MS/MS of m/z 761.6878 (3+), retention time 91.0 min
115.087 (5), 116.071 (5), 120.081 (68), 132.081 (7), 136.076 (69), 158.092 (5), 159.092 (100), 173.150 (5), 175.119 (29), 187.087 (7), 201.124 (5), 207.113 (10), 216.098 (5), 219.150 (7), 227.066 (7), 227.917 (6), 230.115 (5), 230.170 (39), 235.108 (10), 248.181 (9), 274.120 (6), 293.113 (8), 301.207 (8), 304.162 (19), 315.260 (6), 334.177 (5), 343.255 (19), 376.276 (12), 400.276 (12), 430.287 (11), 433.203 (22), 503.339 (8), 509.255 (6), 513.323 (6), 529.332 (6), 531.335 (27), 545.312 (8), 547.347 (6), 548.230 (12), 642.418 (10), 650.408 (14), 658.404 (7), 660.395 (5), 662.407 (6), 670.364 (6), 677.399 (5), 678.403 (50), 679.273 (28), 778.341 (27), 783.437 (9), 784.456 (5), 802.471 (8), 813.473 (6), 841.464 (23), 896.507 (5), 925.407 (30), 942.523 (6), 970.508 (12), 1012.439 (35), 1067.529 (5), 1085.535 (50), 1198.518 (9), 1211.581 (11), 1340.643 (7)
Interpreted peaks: {"175.119": "y1 +R", "304.162": "y2 +E", "433.203": "y3 +E", "548.230": "y4 +D", "679.273": "y5 +M", "778.341": "y6 +V", "925.407": "y7 +F", "1012.439": "y8 +S", "1198.518": "y9 +W", "343.255": "b1 +[TMT6plex]-L", "430.287": "b2 +S", "531.335": "b3 +T", "678.403": "b4 +F", "841.464": "b5 +Y", "970.508": "b6 +E", "1085.535": "b7 +D", "158.092": "y1-NH3", "513.323": "b3-H2O", "660.395": "b4-H2O", "1067.529": "b7-H2O", "1340.643": "b9-H2O", "315.260": "a1", "503.339": "a3", "650.408": "a4", "813.473": "a5", "207.113": "int(SF-CO)", "235.108": "int(SF)", "274.120": "int(WS)", "293.113": "int(YE)", "334.177": "int(SFV)", "120.081": "imm F", "136.076": "imm Y", "159.092": "imm W", "230.170": "whole tag"}
Putative peptide: [TMT6plex]-LSTFYEDWSFVMDEER
P(correct): 99%
Alternatives: n/a
Mods: a TMT 6/10/11-plex tag on the N-terminus | Precursor mass error: +0.5 ppm | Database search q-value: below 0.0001 | From protein: Sorting nexin-29 (SNX29, Q8TEQ0) | Taxon: Homo sapiens | Measured neutral mass: 2282.042 Da

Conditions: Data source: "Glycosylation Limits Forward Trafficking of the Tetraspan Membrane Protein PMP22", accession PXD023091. Taxonomy: Homo sapiens. The protein sample was treated with trypsin for digestion. Note that fragmentation was by HCD.